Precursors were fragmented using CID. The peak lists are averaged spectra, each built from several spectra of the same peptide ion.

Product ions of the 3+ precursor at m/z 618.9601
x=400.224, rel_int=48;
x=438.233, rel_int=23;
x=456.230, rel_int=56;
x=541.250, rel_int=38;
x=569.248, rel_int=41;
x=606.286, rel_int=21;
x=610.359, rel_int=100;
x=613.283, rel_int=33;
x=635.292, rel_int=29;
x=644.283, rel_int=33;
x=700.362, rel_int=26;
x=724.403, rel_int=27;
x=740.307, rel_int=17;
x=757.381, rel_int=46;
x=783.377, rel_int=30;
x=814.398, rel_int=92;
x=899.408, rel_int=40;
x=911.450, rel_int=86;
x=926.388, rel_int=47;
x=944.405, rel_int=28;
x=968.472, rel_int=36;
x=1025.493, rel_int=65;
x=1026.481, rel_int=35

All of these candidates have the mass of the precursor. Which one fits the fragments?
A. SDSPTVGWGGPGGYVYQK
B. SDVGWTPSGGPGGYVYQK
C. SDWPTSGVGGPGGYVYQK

The answer is SDSPTVGWGGPGGYVYQK, option A.

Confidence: 0.99
Peak labels: 438.233 = y3 | 700.362 = y5 | 757.381 = y6 | 814.398 = y7 | 911.450 = y8 | 456.230 = y8++ | 968.472 = y9 | 1025.493 = y10 | 606.286 = y11++ | 783.377 = y15++ | 644.283 = b7 | 944.405 = b10 | 569.248 = b6-H2O | 926.388 = b10-H2O | 613.283 = precursor-NH3+++ | 1026.481 = y10 iso1